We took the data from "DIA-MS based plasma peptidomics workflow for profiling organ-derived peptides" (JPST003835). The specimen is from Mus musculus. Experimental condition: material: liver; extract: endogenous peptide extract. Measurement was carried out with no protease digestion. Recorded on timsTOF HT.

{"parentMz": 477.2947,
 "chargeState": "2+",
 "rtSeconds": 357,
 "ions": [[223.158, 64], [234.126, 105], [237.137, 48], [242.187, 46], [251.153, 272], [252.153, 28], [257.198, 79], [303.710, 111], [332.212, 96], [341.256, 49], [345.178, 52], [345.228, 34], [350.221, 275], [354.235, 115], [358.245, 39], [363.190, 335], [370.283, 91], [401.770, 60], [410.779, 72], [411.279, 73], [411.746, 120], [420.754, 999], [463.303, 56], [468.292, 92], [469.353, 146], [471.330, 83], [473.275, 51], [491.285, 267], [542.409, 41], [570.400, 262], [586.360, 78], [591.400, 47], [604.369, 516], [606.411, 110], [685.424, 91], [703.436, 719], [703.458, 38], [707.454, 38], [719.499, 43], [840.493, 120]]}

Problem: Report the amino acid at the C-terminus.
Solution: D, aspartate.

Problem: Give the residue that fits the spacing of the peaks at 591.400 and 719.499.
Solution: Subtraction gives 128.099, which matches the residue mass of lysine (K) (128.095).

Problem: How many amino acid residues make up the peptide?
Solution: The peptide has 8 residues.

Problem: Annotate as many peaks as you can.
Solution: y7²⁺ = 420.754, y6 = 703.436, y5 = 604.369, y3 = 363.190, b3 = 350.221, b2 = 251.153, y4 = 491.285, int(VLKK) = 469.353, y7 = 840.493, y7-H2O²⁺ = 411.746, b3-H2O = 332.212, precursor-H2O²⁺ = 468.292, int(LKK) = 370.283, y6-H2O = 685.424, int(LKKT) = 471.330, int(KK) = 257.198, y5-H2O = 586.360, b7²⁺ isotope = 411.279, b7²⁺ = 410.779, a2 = 223.158, b7-H2O²⁺ = 401.770, b4 = 463.303, y3-H2O = 345.178, y4-H2O = 473.275, int(VLK) = 341.256, y4-H2O²⁺ = 237.137, b5 = 591.400, int(LK) = 242.187, b6 = 719.499, int(KKT) = 358.245

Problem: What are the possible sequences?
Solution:
1. IHVLKKTD 99%